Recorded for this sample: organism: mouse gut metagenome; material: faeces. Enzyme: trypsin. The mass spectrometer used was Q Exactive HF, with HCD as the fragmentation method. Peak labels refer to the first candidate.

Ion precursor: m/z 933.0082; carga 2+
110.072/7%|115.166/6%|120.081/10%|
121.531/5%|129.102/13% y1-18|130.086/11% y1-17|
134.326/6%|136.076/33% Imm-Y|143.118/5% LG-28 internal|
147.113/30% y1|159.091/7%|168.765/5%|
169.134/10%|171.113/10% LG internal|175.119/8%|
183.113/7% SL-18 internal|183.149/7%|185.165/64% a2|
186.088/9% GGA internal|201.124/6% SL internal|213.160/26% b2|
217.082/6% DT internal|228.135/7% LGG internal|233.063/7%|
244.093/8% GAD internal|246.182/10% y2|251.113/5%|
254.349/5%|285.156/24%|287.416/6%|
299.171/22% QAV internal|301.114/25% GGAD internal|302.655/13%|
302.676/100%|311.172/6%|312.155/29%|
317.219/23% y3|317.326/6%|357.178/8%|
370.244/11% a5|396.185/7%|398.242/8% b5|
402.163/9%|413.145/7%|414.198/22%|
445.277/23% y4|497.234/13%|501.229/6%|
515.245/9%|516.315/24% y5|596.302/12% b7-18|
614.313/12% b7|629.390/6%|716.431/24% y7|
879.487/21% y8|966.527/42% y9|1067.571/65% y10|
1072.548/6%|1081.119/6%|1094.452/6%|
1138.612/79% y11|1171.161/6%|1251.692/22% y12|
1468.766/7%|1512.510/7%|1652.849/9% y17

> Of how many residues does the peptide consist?
19 residues in total.

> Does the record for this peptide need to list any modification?
None.

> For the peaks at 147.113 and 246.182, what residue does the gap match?
Here the gap is 99.069, a match for valine (V) with its residue mass of 99.068.

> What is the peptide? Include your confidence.
VLGGADTLATSYSLAQAVK
Est. probability: 99%
Not ruled out: -